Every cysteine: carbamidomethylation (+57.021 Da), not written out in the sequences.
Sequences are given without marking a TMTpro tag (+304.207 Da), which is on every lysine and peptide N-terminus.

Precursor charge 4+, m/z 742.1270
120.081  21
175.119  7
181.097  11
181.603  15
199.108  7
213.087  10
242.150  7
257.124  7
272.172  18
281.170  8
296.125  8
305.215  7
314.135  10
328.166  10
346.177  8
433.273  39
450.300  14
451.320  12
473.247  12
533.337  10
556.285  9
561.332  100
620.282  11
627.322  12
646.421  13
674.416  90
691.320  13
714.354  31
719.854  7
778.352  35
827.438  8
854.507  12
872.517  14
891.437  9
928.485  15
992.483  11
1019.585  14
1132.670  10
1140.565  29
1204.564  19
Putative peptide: QQLPTFLQQMQNPDTLSAM[Oxidation]SNPR (confidence 99%)
Theoretical neutral mass: 2964.4758 Da; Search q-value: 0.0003; From protein: Ubiquilin-1 (Ubqln1, Q8R317); Position in protein: 430-452; Protein's organism: Mus musculus; Neutral mass: 2964.479 Da; Order not fixed by the main ion series: P4-T5, Q8-N12, P13-D14, S20-N21
Interpreted peaks:
120.081  21 Imm-F
175.119  7 y1+
181.097  11 int(PT-H2O)
181.603  15 ?
199.108  7 int(PT)
213.087  10 int(PD)
242.150  7 int(QL)
257.124  7 int(QQ)
272.172  18 y2+
281.170  8 ?
296.125  8 int(PDT-H2O)
305.215  7 cleaved tag
314.135  10 int(PDT)
328.166  10 int(PTF-H2O)
346.177  8 int(PTF)
433.273  39 b1+
450.300  14 ?
451.320  12 ?
473.247  12 y4+
533.337  10 a2+
556.285  9 y5-CH4SO+
561.332  100 b2+
620.282  11 y5+
627.322  12 y6-CH4SO+
646.421  13 a3+
674.416  90 b3+
691.320  13 y6+
714.354  31 y7-CH4SO+
719.854  7 ?
778.352  35 y7+
827.438  8 y8-CH4SO+
854.507  12 b5-H2O+
872.517  14 b5+
891.437  9 y8+
928.485  15 y9-CH4SO+
992.483  11 y9+
1019.585  14 b6+
1132.670  10 b7+
1140.565  29 y11-CH4SO+
1204.564  19 y11+

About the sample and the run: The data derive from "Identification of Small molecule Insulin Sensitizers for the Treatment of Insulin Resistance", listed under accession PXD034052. The sample was taken from Mus musculus. Recorded for this sample: multiplex: pooled TMTpro-16plex channels of mixed experimental conditions. Enzyme used for proteolysis: trypsin. MS2 spectra: HCD, acquired on Orbitrap Eclipse.